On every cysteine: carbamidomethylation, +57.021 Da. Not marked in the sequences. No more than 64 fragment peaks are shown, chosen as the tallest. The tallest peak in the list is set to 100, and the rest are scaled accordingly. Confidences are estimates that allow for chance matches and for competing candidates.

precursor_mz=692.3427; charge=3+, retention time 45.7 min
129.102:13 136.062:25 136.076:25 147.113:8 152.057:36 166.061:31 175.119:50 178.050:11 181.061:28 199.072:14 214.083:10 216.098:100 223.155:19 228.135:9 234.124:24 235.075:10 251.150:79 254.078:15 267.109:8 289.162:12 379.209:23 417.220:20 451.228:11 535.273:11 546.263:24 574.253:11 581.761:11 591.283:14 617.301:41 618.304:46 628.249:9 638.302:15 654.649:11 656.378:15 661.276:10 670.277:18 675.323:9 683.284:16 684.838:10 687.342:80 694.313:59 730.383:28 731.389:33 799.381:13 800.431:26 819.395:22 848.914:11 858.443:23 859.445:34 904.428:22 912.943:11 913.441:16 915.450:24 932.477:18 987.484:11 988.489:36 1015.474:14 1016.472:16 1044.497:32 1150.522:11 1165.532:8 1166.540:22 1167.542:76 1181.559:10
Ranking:
  LHQVVETSHEDLPASQER (0.99)
Molecular formula: C87H139N27O32 | Theoretical neutral mass: 2074.0079 Da | Intensity explained: 30% | Cleavages seen: 10 of 17 | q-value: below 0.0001 | Species: Homo sapiens | Order taken from the database: V5-S8, P13-E17
Explained peaks: y6 at 687.342 | b2 at 251.150 | y1 at 175.119 | y9 at 1044.497 | y7 at 800.431 | y8 at 915.450 | b3 at 379.209 | y16-NH3^2+ at 904.428 | a2 at 223.155 | y16^2+ iso1 at 913.441 | b11^2+ at 638.302 | y10^2+ at 591.283 | y14^2+ at 799.381 | y17^3+ at 654.649 | y16^2+ at 912.943 | y15^2+ at 848.914 | y10 at 1181.559

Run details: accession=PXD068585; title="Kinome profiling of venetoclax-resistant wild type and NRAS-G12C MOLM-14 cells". Sample source (organism): Homo sapiens. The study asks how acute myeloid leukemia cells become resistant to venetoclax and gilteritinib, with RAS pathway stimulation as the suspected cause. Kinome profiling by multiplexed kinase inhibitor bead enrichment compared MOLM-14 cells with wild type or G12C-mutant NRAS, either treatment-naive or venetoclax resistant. Experimental condition: strain: MOLM-14; material: cells; genotype: NRAS G12C; extract: multiplexed kinase inhibitor bead enrichment. The peptides result from digestion with trypsin. Acquisition details: instrument Q Exactive HF, fragmentation HCD.